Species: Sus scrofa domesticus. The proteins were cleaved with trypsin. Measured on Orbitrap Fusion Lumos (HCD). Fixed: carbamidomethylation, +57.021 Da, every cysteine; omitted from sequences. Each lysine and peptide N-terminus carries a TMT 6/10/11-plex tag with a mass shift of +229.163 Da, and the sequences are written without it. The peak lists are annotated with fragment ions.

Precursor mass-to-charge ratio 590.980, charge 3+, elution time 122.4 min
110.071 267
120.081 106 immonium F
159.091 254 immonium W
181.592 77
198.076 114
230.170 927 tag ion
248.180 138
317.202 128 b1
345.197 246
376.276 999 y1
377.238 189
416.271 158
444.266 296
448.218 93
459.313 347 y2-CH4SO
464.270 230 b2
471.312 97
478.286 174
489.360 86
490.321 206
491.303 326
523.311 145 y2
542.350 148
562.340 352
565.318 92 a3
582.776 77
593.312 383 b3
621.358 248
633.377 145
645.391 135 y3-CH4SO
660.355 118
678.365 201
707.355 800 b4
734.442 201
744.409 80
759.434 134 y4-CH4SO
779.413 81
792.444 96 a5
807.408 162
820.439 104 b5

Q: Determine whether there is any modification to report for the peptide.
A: Yes, it bears oxidation on M9.

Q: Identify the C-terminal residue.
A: Lysine, i.e. K.

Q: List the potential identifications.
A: SFENIQNWM[Oxidation]K, 0.99

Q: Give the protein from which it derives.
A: Ras-related protein Rab-13 (RAB13, A0A4X1VZW5), residues 95 to 104.

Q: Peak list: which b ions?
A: b1, b2, b3, b4 and b5.